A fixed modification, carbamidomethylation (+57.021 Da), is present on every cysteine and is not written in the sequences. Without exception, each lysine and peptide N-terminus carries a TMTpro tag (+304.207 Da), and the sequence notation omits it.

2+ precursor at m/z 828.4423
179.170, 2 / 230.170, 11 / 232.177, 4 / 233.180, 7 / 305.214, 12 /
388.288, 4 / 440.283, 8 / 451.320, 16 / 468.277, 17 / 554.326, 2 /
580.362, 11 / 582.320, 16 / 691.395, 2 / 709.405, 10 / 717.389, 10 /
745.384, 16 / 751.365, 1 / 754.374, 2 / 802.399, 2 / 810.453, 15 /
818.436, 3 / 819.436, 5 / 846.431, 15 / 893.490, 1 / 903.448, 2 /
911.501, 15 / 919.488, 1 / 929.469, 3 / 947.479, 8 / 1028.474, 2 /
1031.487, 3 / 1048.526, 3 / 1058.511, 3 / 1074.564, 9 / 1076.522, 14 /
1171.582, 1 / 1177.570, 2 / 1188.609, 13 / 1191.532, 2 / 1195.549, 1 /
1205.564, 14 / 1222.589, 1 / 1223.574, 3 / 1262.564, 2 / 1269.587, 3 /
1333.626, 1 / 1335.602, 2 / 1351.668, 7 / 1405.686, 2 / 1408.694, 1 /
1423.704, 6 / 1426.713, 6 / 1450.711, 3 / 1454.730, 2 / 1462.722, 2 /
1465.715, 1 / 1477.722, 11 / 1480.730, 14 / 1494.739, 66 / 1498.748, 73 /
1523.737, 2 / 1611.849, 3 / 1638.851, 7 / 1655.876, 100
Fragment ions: 1655.876 (p), 468.277 (b1), 451.320 (y1), 745.384 (b3), 582.320 (b2), 810.453 (y4), 911.501 (y5), 846.431 (b4), 1205.564 (b7), 1076.522 (b6), 1188.609 (y7), 305.214 (cleaved tag), 580.362 (y2), 717.389 (a3), 709.405 (y3), 1074.564 (y6), 947.479 (b5), 440.283 (a1), 819.436 (p-H2O(2+)), 929.469 (b5-H2O), 1048.526 (a6), 1058.511 (b6-H2O), 818.436 (a4), 1177.570 (a7), 554.326 (a2), 691.395 (y3-H2O), 893.490 (y5-H2O), 1171.582 (y7-NH3), 919.488 (a5)
Sequences that fit:
- YNYTTEEK [99%]
PTMs: only the fixed ones; Calculated mass: 1654.8699 Da; Precursor error: +0.1 ppm; Intensity explained: 57%; Observed mass: 1654.870 Da; Order taken from the database: none

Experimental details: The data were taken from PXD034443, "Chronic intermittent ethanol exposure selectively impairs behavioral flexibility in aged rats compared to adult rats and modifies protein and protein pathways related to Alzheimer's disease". Organism(s): Rattus norvegicus. Sample conditions: material: hippocampus; time: aged (70 weeks old at start); tmt mix: ethanol gavage and water gavage rats; fraction: 23. The sample was digested using trypsin. Analysis was carried out on Q Exactive HF.